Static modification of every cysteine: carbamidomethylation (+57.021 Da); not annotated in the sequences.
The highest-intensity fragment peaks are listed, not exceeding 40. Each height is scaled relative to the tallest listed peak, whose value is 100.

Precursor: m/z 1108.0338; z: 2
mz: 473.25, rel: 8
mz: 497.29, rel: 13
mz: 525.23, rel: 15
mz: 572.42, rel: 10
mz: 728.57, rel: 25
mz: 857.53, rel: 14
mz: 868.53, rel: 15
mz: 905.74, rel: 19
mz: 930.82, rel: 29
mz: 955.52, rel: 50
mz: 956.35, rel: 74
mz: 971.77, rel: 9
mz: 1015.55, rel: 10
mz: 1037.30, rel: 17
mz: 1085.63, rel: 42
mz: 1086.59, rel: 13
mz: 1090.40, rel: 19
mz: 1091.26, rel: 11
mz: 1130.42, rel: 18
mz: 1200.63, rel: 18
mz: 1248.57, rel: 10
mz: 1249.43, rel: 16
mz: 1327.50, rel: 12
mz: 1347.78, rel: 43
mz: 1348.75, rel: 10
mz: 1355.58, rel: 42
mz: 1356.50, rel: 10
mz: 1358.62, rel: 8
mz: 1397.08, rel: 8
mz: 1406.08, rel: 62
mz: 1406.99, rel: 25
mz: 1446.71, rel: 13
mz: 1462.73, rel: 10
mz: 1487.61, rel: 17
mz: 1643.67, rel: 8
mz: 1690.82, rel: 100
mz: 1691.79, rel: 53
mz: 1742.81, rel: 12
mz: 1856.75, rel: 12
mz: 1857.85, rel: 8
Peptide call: ICNHPFVFDEVEGVVNPSR
ID confidence: 99%
Competing matches: none found
Formula: C98H147N27O30S | Share of listed intensity explained: 65% | Protein: Nuclear protein STH1/NPS1 (STH1, P32597) | Observed mass: 2214.053 Da
Ion assignments:
mz: 473.25, rel: 8, ion: y4
mz: 497.29, rel: 13, ion: a4
mz: 525.23, rel: 15, ion: b4
mz: 572.42, rel: 10, ion: y5
mz: 728.57, rel: 25, ion: y7
mz: 857.53, rel: 14, ion: y8
mz: 868.53, rel: 15, ion: b7
mz: 905.74, rel: 19, ion: y16-H2O^2+
mz: 930.82, rel: 29, ion: unassigned
mz: 955.52, rel: 50, ion: unassigned
mz: 956.35, rel: 74, ion: y9
mz: 971.77, rel: 9, ion: y17^2+
mz: 1015.55, rel: 10, ion: b8
mz: 1037.30, rel: 17, ion: unassigned
mz: 1085.63, rel: 42, ion: y10
mz: 1086.59, rel: 13, ion: y10 13C
mz: 1090.40, rel: 19, ion: unassigned
mz: 1091.26, rel: 11, ion: unassigned
mz: 1130.42, rel: 18, ion: b9
mz: 1200.63, rel: 18, ion: y11
mz: 1248.57, rel: 10, ion: unassigned
mz: 1249.43, rel: 16, ion: unassigned
mz: 1327.50, rel: 12, ion: unassigned
mz: 1347.78, rel: 43, ion: y12
mz: 1348.75, rel: 10, ion: y12 13C
mz: 1355.58, rel: 42, ion: unassigned
mz: 1356.50, rel: 10, ion: unassigned
mz: 1358.62, rel: 8, ion: b11
mz: 1397.08, rel: 8, ion: unassigned
mz: 1406.08, rel: 62, ion: unassigned
mz: 1406.99, rel: 25, ion: unassigned
mz: 1446.71, rel: 13, ion: y13
mz: 1462.73, rel: 10, ion: unassigned
mz: 1487.61, rel: 17, ion: b12
mz: 1643.67, rel: 8, ion: b14
mz: 1690.82, rel: 100, ion: y15
mz: 1691.79, rel: 53, ion: y15 13C
mz: 1742.81, rel: 12, ion: b15
mz: 1856.75, rel: 12, ion: b16
mz: 1857.85, rel: 8, ion: b16 13C

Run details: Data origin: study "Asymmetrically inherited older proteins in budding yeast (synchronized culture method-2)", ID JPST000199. Species of origin: Saccharomyces cerevisiae. Experimental condition: run type: fraction series; material: daughter cells; time: one synchronized cell cycle from virgin G1 cells; fraction: 6. The digest was prepared with trypsin. Instrument: LTQ Orbitrap. Expect fragment mass errors of up to 0.5 m/z.